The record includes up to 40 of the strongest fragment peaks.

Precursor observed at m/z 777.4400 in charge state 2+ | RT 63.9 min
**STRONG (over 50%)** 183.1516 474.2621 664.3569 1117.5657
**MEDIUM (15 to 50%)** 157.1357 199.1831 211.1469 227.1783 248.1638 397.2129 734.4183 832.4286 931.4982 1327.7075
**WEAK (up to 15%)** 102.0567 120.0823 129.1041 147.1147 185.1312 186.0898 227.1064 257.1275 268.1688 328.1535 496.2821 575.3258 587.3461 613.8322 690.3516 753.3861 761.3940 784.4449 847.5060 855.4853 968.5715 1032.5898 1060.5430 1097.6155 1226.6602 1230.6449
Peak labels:
mz,ion
147.1147,y1
575.3258,y4
690.3516,y5
761.3940,y6
832.4286,y7
931.4982,y8
1060.5430,y9
1117.5657,y10
1230.6449,y11
1327.7075,y12
664.3569,y12++
227.1783,b2
129.1041,y1-H2O
199.1831,a2
183.1516,int(IP-CO)
211.1469,int(IP)
268.1688,int(PIG)
397.2129,int(PIGE)
496.2821,int(PIGEV)
102.0567,imm E
Matches: {"IIPIGEVAADWLEK": "firm, 99%"}
Calculated mass: 1552.8501 Da | Cleavages seen: 10 of 13 | Measured neutral mass: 1552.865 Da | Stretches of unproven order: W11-E13
Looks chimeric with: AITTLHFALEEAGQLFIPETK/3 at m/z 777.10, with b2 185.1312, y2 248.1638, y4 474.2621, y5 587.3461, y6 734.4183, b7 784.4449, y7 847.5060, b8 855.4853, b9 968.5715, y9 1032.5898, b10 1097.6155, b11 1226.6602

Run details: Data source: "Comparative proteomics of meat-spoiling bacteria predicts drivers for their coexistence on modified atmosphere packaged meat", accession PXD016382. Experimental condition: material: bacterial cells; medium: meat simulation medium; time: exponential growth phase. Cleaved with trypsin. Precursors were fragmented using HCD; instrument: Q Exactive HF-X.